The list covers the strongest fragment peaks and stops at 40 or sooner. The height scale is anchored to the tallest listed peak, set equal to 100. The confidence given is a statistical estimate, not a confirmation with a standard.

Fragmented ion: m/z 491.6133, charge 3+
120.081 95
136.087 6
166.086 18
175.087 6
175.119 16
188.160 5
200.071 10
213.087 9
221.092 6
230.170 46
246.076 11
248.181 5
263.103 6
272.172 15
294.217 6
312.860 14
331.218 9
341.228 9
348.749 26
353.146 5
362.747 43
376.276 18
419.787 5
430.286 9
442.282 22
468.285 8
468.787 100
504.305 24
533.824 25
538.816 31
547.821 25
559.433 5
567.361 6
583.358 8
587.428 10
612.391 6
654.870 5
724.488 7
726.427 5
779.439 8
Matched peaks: 120.08 imm(F), 166.09 y1, 213.09 int PD, 230.17 tag ion, 263.10 y2-NH3, 294.22 b1(2+), 362.75 b2(2+), 468.79 b4(2+), 504.31 b5(2+), 538.82 b6-H2O(2+), 547.82 b6(2+), 559.43 a1, 587.43 b1, 724.49 b2
Possible identities:
1. (+229.16)-K(+229.16)HPDASVNF, probability 0.99
PTMs: a TMT 6/10/11-plex tag on the N-terminus and a TMT 6/10/11-plex tag on K1
Intensity explained: 61%
Bond coverage: 6 of 8
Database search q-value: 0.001
Order not shown by the fragments: P3-D4, V7-N8

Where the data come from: The sample was sourced from Mus musculus. The digesting enzyme was trypsin. Measurements were performed with Q Exactive HF as the instrument.